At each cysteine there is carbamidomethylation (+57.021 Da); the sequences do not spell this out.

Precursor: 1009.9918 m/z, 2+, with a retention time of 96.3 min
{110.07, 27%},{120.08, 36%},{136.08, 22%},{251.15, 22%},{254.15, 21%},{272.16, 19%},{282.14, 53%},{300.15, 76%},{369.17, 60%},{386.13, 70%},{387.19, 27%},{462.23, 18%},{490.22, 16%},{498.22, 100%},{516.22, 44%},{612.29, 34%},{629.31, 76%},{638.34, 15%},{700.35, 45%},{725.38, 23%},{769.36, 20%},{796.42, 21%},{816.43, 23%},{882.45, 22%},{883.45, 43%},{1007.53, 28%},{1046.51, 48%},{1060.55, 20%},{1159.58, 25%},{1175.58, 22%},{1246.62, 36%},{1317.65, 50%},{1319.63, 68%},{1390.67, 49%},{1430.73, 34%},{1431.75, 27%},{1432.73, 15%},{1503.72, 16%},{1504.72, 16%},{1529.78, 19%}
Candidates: {"[+42.0106]-ASVSELACIYSALILHDD": "very strong, 99%"}
Mods: acetylation on the N-terminus
Formula: C88H139N21O31S
Precursor mass error: +1.2 ppm
Neutral mass: 2017.969 Da
Order not shown by the fragments: A1-V3, H16-D18
Interpreted peaks: imm H at 110.07, imm Y at 136.08, internal-LH at 251.15, a3 at 272.16, b3-H2O at 282.14, b3 at 300.15, b4-H2O at 369.17, y3 at 386.13, b4 at 387.19, b5-H2O at 498.22, b5 at 516.22, y5 at 612.29, b6 at 629.31, b7 at 700.35, y6 at 725.38, y7 at 796.42, y8 at 883.45, y9 at 1046.51, y10 at 1159.58, y11 at 1319.63, y12 at 1390.67

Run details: Species: Homo sapiens. Conditions of this sample: extract: whole proteome; method: triplex SILAC (light/medium/heavy), basic reversed-phase fractionation, Q Exactive; silac mix: light lenalidomide 1 uM, medium lenalidomide 10 uM, heavy DMSO; fraction: 22. The peptide ions were fragmented by HCD.